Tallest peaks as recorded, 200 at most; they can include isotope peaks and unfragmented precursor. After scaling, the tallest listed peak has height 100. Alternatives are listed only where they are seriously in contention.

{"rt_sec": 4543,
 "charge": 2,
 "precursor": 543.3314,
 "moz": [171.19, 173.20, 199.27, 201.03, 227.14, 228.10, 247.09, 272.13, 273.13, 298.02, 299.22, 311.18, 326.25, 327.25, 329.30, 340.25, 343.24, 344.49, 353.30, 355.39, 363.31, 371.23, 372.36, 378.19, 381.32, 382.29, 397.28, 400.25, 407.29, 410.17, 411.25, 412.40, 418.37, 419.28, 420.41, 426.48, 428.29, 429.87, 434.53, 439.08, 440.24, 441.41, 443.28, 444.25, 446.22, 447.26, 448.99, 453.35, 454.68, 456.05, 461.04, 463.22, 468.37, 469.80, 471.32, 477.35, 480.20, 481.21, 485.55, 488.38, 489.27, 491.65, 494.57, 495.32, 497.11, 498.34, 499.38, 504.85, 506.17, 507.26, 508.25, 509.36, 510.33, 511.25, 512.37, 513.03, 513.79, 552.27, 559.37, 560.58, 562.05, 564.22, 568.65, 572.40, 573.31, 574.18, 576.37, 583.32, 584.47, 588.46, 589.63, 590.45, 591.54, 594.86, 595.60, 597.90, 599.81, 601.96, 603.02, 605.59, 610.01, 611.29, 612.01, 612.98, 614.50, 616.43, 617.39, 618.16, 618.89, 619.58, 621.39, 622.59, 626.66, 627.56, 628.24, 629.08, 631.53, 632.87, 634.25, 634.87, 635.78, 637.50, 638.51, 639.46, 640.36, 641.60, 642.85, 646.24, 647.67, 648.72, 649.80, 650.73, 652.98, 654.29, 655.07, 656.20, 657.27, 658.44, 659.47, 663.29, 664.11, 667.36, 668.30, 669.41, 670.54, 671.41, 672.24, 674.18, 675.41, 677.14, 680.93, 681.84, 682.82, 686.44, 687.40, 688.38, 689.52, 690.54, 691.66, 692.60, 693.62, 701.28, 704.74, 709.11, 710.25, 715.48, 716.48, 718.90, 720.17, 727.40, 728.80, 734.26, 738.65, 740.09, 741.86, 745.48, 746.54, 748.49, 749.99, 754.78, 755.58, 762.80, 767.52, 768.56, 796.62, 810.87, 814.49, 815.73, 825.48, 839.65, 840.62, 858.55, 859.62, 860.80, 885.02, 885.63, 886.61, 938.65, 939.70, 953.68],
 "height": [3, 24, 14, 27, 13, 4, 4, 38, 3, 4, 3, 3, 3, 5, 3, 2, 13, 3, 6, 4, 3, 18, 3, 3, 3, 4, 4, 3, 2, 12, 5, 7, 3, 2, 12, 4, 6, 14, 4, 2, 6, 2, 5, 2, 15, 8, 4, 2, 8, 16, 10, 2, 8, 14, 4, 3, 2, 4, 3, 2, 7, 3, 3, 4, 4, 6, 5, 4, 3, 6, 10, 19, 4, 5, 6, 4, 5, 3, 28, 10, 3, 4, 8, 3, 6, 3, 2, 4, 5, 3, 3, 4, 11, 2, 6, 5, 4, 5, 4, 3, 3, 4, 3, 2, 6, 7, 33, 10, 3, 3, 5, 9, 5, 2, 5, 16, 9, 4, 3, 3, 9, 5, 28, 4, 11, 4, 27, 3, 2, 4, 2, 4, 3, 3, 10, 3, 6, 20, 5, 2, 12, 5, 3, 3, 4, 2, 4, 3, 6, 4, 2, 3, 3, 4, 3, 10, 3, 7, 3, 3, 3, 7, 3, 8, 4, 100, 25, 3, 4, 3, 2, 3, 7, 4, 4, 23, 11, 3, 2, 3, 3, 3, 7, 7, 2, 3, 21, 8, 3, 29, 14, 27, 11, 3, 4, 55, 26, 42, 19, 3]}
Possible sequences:
* TVAVGVIKAVE [high]
Mods: none
Elemental formula: C49H88N12O15
Error: -0.9 ppm
Share of listed intensity explained: 38%
Backbone bonds with an ion: 8 of 10
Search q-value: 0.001
Observed mass: 1084.648 Da
Peptide ends: one end was not made by the enzyme
Identified fragments: y4 (446.22), y5 (559.37), y6 (658.44), y7 (715.48), y8 (814.49), y9 (885.63), b2 (201.03), b3 (272.13), b4 (371.23), b7 (640.36), b9 (839.65), b10 (938.65), b5-H2O (410.17), b6-H2O (509.36), a2 (173.20), a4 (343.24), b4 M+1 (372.36), b5-H2O M+1 (411.25), b6-H2O M+1 (510.33), y6 M+1 (659.47), y7 M+1 (716.48), b9 M+1 (840.62), y9 M+1 (886.61), b10 M+1 (939.70)

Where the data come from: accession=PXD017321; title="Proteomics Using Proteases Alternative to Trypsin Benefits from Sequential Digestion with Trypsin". Origin (species): Schizosaccharomyces pombe OY26. Sample conditions: strain: oy26; material: whole cell lysate; extract: in-gel digest with GluC. Cleaved with Glu-C. Spectra were recorded on LTQ Orbitrap Elite using CID fragmentation. MS2 resolution: low (0.5 m/z tolerance).